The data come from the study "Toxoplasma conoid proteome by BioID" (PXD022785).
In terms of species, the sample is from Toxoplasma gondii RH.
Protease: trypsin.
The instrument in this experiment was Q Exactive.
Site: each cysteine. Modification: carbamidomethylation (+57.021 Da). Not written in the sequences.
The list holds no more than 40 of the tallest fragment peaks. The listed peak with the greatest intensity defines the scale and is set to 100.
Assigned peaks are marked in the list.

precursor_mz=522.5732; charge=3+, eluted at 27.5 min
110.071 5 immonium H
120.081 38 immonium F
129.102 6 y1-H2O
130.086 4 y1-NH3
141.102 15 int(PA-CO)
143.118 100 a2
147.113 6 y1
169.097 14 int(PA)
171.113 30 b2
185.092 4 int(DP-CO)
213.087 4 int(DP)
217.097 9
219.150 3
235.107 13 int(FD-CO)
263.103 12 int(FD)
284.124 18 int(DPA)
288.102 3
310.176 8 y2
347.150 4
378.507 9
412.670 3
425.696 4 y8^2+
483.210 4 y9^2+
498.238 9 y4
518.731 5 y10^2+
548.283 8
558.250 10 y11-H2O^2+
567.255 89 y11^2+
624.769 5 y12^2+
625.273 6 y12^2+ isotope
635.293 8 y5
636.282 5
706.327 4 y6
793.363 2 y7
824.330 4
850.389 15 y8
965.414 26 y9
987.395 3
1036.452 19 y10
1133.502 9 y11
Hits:
  AVFDPADGSAHGMYK (near certain)
Modified residues: none
Monoisotopic mass: 1564.6980 Da
Mass error: -0.2 ppm
Explained intensity: 90%
Bonds covered: 12 of 14
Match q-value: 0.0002
Protein match: Inner membrane complex protein 22 (BN1205_101440, B6K9S7)
Protein's organism: Toxoplasma gondii
Precursor neutral mass: 1564.698 Da